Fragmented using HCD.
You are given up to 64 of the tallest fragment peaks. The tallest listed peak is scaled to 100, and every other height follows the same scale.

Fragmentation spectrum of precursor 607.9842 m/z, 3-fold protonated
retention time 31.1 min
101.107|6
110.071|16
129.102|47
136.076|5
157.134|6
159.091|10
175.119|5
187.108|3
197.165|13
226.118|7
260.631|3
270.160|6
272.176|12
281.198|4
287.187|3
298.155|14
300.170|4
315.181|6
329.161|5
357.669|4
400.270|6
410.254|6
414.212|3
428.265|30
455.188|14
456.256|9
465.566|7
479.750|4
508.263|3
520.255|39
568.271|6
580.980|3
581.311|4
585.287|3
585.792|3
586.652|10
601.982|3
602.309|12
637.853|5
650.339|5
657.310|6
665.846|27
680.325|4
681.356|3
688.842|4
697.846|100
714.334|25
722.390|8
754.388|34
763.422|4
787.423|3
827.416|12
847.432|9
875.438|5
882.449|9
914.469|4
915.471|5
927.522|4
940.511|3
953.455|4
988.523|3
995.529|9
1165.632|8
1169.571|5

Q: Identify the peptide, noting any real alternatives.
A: KWLPQNDLLGHPM[Oxidation]TR
Reliability: 0.99

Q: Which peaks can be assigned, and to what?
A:
| m/z | ion |
|---|---|
| 101.107 | a1 |
| 110.071 | imm H |
| 159.091 | imm W |
| 175.119 | y1 |
| 226.118 | int(PQ) |
| 260.631 | y4(2+) |
| 272.176 | int(WL-CO) |
| 287.187 | a2 |
| 298.155 | b2-NH3 |
| 300.170 | int(WL) |
| 315.181 | b2 |
| 329.161 | y5(2+) |
| 357.669 | y6(2+) |
| 400.270 | a3 |
| 410.254 | b3-H2O |
| 414.212 | y7(2+) |
| 428.265 | b3 |
| 455.188 | int(PQND) |
| 456.256 | y4-CH4SO |
| 465.566 | y12(3+) |
| 520.255 | y4 |
| 568.271 | int(PQNDL) |
| 585.287 | y10(2+) |
| 585.792 | y10(2+)+i |
| 586.652 | precursor-CH4SO(3+) |
| 601.982 | precursor-H2O(3+) |
| 602.309 | precursor-NH3(3+) |
| 650.339 | y6-CH4SO |
| 657.310 | y5 |
| 665.846 | y12-CH4SO(2+) |
| 681.356 | int(PQNDLL) |
| 688.842 | y12-H2O(2+) |
| 697.846 | y12(2+) |
| 714.334 | y6 |
| 722.390 | y13-CH4SO(2+) |
| 754.388 | y13(2+) |
| 763.422 | y7-CH4SO |
| 827.416 | y7 |
| 847.432 | y14(2+) |
| 882.449 | b7 |
| 940.511 | y8 |
| 995.529 | b8 |
| 1165.632 | b10 |
| 1169.571 | y10 |